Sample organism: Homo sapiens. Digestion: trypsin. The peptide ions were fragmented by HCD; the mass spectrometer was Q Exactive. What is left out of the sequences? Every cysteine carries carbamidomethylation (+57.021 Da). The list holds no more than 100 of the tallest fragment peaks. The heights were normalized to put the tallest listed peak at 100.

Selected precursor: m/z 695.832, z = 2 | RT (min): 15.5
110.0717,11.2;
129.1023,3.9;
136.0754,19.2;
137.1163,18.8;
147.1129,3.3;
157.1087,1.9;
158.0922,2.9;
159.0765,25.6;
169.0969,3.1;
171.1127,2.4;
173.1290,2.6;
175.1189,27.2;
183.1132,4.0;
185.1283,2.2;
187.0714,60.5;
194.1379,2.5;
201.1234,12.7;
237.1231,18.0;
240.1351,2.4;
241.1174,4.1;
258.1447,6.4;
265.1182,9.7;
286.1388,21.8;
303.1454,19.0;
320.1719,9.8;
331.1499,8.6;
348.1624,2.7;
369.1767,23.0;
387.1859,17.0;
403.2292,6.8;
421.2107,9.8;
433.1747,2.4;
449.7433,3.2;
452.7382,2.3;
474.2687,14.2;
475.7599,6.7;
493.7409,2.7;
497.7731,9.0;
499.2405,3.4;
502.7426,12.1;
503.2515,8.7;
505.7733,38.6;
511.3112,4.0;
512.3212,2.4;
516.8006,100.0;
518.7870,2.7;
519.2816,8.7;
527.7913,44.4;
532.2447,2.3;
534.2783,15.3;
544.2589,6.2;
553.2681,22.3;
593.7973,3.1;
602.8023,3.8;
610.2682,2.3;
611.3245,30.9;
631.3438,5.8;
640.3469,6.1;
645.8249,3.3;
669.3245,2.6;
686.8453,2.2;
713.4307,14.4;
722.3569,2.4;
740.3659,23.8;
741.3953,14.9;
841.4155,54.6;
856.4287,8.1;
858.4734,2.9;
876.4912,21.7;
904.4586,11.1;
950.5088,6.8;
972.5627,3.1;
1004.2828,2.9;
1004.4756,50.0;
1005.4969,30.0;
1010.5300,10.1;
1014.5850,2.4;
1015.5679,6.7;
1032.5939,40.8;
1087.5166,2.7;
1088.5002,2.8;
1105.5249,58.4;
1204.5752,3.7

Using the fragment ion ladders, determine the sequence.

For precursor m/z 695.832 and charge 2+: neutral mass 1389.649 Da.

y series, read from the C-terminus, beginning at water plus a proton (19.018):
y1 175.1189: +156.1011 = R
y ion 403.2292: +228.1103 = perhaps D + L/I, or E + V, or M + P (order unknown)
y ion 474.2687: +71.0395 = A
y ion 611.3245: +137.0558 = H
y ion 740.3659: +129.0414 = E
y ion 841.4155: +101.0496 = T
y ion 1004.4756: +163.0601 = Y
y ion 1105.5249: +101.0493 = T
Last y -> MH+ (whole peptide): 285.13 = perhaps E + R, or V + W (order unknown)

b series, N-terminal end first, starting from the mass of a proton (1.007):
b ion 187.0714: +186.0641 = perhaps W, or A + D, or E + G (order unknown)
b ion 286.1388: +99.0674 = V
b ion 387.1859: +101.0471 = T

Putting the steps together: [186.0641]VTYTEHA[228.1103]R. This is not a full sequence.

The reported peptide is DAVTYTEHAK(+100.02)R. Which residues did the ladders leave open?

Gap 186.0641 -> DA (186.064)
Gap 228.1103 -> K(+100.02) (228.111)
Peptide mass: 1389.652 Da (calculated).

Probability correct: 90%
What each peak is: 110.07: H immonium; 136.08: Y immonium; 157.11: y1-H2O; 158.09: y1-NH3; 159.08: a2; 171.11: int. AV; 173.13: int. VT-CO; 175.12: y1; 183.11: int. VT-H2O; 187.07: b2; 201.12: int. VT; 237.12: int. TY-CO; 258.14: a3; 265.12: int. TY; 286.14: b3; 369.18: b4-H2O; 387.19: b4; 403.23: y2; 421.21: y6^2; 474.27: y3; 493.74: y7-H2O^2; 502.74: y7^2; 532.24: b5-H2O; 544.26: y8-H2O^2; 553.27: y8^2; 593.80: y9-H2O^2; 602.80: y9^2; 611.32: y4; 722.36: y5-H2O; 740.37: y5; 841.42: y6; 1004.48: y7; 1087.52: y8-H2O; 1088.50: y8-NH3; 1105.52: y8